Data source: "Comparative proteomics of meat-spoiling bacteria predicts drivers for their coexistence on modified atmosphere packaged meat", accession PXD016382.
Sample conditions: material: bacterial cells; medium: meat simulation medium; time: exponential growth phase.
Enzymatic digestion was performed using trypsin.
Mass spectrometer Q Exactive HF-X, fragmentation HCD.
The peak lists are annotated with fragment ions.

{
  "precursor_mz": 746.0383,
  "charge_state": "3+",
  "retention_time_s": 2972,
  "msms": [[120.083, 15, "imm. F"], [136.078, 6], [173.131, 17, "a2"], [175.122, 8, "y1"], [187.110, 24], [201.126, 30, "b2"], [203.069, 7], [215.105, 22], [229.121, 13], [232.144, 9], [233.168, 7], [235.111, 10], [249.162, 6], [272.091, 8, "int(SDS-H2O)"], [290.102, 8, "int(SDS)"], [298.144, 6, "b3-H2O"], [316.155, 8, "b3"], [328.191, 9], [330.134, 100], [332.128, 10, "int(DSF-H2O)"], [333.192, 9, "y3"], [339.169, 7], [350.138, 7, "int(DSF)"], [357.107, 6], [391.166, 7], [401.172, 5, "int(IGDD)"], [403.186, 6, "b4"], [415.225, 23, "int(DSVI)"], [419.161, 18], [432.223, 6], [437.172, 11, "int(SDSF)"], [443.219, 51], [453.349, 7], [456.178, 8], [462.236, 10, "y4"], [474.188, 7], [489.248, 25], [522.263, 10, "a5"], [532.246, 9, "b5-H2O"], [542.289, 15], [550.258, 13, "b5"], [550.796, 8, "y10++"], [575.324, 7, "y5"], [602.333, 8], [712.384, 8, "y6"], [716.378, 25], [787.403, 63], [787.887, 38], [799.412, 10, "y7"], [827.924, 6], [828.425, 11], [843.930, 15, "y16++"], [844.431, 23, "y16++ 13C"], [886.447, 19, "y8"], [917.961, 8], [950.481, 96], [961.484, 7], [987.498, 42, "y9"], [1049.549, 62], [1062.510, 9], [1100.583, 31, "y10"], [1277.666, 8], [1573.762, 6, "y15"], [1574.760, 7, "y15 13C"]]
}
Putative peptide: ISDSFIGDDSVITSSHLESAR
Match probability: 99%
PTMs: none | Calculated monoisotopic mass: 2235.0655 Da | Cleavages seen: 14 of 20 | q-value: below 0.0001 | Species: Leuconostoc gasicomitatum | Neutral mass: 2235.093 Da